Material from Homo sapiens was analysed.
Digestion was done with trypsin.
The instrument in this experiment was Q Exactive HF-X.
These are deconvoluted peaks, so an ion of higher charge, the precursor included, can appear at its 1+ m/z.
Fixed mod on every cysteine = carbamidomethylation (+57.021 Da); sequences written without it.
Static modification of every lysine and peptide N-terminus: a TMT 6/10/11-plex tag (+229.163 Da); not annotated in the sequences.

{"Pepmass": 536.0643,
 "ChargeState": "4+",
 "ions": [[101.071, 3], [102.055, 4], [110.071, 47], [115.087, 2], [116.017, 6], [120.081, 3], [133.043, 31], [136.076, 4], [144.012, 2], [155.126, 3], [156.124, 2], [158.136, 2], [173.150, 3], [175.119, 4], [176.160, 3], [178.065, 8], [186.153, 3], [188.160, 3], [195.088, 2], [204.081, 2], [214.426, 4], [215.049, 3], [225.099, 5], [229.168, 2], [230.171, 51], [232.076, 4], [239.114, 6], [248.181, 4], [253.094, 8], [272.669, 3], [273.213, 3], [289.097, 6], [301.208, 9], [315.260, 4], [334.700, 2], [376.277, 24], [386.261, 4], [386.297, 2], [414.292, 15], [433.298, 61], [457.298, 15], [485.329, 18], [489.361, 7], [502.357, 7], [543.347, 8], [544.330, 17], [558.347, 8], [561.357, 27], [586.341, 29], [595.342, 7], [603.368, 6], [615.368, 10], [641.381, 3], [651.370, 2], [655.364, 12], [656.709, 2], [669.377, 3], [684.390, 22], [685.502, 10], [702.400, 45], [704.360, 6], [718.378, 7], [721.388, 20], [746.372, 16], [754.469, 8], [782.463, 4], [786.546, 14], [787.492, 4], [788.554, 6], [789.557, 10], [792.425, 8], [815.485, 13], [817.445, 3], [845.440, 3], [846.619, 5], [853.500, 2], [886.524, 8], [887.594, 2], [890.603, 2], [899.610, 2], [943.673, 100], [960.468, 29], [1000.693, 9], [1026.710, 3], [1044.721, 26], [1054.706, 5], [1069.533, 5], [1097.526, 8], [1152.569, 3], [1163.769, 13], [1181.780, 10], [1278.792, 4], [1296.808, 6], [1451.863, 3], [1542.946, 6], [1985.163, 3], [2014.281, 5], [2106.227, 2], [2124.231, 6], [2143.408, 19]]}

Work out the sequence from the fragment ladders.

A neutral mass of 2140.228 Da follows from the precursor at m/z 536.0643 with charge 4+.

For the y series, read from the C-terminus and start from water plus a proton (19.018):
y1 376.277: +357.259 = K(+229.16)
y2 489.361: +113.084 = L/I
y3 846.619: +357.258 = K(+229.16)
y4 943.673: +97.054 = P
y5 1044.721: +101.048 = T
y6 1181.780: +137.059 = H
y7 1296.808: +115.028 = D
MH+ exceeds the last y ion by 844.43, corresponding to a gap of unknown composition

b series, N-terminal end first, starting from the mass of a proton (1.007):
b2 457.298: +456.291 = a mass that would fit A + R, or L/I + N, or Q + V, after taking off the terminal +229.16
b3 586.341: +129.043 = E
b4 746.372: +160.031 = C(+57.02)
b5 845.440: +99.068 = V
b6 960.468: +115.028 = D
b7 1097.526: +137.058 = H

Putting the steps together: [456.291 Da]ECVDHTPKLK. This is not a full sequence. L = Leu or Ile.

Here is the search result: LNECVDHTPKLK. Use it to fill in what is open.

[TMT6plex]-LN accounts for the 456.291 gap (calc. 456.290).
Total: 2140.228 Da calculated, 2140.228 Da from the precursor.

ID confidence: 0.99
What each peak is: 102.055 [E immonium], 110.071 [H immonium], 133.043 [C(cam) immonium], 230.171 [tag ion], 315.260 [a1], 376.277 [y1], 457.298 [b2], 489.361 [y2], 558.347 [a3], 586.341 [b3], 718.378 [a4], 746.372 [b4], 817.445 [a5], 845.440 [b5], 846.619 [y3], 943.673 [y4], 960.468 [b6], 1026.710 [y5-H2O], 1044.721 [y5], 1069.533 [a7], 1097.526 [b7], 1163.769 [y6-H2O], 1181.780 [y6], 1278.792 [y7-H2O], 1296.808 [y7]